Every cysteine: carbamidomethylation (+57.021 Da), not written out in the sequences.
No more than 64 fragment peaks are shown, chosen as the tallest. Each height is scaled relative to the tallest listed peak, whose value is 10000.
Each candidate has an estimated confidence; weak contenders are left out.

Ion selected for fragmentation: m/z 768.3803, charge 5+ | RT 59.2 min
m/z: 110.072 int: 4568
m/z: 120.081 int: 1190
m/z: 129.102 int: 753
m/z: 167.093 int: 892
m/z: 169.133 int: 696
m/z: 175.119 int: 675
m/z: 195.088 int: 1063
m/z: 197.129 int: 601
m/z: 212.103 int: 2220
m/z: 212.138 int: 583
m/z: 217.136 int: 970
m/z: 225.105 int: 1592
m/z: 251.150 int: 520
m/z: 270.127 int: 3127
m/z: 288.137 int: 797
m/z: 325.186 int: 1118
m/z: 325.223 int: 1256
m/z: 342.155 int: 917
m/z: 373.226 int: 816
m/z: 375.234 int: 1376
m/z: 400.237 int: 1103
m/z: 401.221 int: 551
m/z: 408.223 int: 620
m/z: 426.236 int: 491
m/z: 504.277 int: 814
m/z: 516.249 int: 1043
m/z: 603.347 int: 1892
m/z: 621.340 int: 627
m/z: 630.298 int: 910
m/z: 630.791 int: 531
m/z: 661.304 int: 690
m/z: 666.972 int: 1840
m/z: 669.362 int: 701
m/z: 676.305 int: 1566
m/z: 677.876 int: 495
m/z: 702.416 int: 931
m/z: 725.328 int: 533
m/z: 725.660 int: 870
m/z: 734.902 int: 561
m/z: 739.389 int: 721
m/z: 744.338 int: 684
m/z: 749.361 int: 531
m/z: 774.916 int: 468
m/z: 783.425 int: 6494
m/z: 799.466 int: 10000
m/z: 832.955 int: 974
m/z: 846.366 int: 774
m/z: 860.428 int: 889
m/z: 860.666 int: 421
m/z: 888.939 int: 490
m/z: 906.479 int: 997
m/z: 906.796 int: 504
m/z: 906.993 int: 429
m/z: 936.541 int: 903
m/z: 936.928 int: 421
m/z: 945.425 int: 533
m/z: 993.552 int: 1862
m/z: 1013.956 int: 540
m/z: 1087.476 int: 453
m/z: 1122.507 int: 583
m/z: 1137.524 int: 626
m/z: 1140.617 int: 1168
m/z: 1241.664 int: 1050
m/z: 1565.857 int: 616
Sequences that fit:
#1 RMLDSGADYLHLDVMDGHFVPNITFGHPVVESLR | very high
Molecular formula: C171H261N47O50S2
Theoretical neutral mass: 3836.8767 Da
Precursor error: -3.0 ppm
Taxon: Homo sapiens
Peak identities:
  110.072 imm(H)
  120.081 imm(F)
  167.093 int. GH-CO
  169.133 int. VP-CO
  175.119 y1
  195.088 int. GH
  197.129 int. VP
  212.103 int. PN
  251.150 int. LH
  325.186 int. PNI
  342.155 int. GHF
  375.234 y3
  400.237 y7++
  426.236 int. PNIT
  504.277 y4
  603.347 y5
  621.340 y11++
  630.298 b11++
  669.362 y18+++
  676.305 b18+++
  677.876 y12++
  702.416 y6
  725.328 b19+++
  725.660 b19+++ 13C
  734.902 y13++
  744.338 b13++
  774.916 y14-NH3++
  783.425 y14++
  799.466 y7
  832.955 y15++
  846.366 b8
  860.428 y23+++
  906.479 y16++
  936.541 y8
  936.928 b17-NH3++
  945.425 b17++
  993.552 y9
  1013.956 b18++
  1087.476 b19++
  1122.507 b10
  1140.617 y10
  1241.664 y11
  1565.857 y14

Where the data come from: Sampled organism(s): Homo sapiens. Tandem mass spectra were obtained by HCD.